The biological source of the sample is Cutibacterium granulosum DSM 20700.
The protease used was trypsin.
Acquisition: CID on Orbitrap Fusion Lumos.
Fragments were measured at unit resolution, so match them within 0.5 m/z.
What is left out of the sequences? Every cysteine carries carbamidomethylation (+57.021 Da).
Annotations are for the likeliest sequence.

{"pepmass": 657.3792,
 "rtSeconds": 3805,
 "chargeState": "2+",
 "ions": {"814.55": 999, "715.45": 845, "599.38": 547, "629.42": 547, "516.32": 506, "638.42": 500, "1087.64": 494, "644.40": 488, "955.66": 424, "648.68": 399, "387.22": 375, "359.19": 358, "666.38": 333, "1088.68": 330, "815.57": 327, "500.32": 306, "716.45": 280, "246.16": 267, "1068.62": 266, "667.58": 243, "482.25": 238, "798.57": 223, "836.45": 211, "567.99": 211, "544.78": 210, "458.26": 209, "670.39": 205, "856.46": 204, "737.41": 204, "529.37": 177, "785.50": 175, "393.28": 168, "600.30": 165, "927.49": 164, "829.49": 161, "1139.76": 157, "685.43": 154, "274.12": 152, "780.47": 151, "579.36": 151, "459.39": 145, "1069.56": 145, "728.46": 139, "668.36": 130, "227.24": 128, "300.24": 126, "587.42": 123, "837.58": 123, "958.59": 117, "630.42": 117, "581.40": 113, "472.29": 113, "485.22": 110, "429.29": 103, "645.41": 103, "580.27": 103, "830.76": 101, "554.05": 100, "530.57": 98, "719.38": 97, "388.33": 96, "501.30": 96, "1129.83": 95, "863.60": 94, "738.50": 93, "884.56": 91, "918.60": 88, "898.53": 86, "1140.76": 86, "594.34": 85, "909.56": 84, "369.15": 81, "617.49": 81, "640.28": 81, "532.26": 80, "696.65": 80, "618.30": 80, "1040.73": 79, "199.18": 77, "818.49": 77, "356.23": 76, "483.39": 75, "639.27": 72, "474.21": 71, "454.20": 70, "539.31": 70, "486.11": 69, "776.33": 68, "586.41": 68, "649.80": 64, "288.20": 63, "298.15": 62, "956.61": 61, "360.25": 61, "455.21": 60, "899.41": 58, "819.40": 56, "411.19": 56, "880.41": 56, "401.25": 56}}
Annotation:
246.16: y2
300.24: b3
359.19: y3
360.25: y3 isotope
369.15: b4-18
387.22: b4
388.33: b4 isotope
458.26: y4
472.29: a5
482.25: b5-18
483.39: b5-18 isotope
500.32: b5
501.30: b5 isotope
529.37: y5
581.40: b6-18
599.38: b6
600.30: b6 isotope
644.40: y6
645.41: y6 isotope
648.68: p-18^2+
670.39: b7
715.45: y7
716.45: y7 isotope
785.50: b8
814.55: y8
815.57: y8 isotope
856.46: b9
909.56: y9-18
927.49: y9 or a10
955.66: b10
956.61: b10 isotope
1040.73: a11
1068.62: b11
1069.56: b11 isotope
1139.76: b12
1140.76: b12 isotope
Possible peptides:
  AIDSLVADAVLAR: very high
Calculated mass: 1312.7351 Da | Matched intensity: 50% | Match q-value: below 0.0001 | Protein match: GntR family transcriptional regulator (H641_07402, U1EVR8) | Residues: 44-56 | Protein's organism: Cutibacterium granulosum | Precursor neutral mass: 1312.744 Da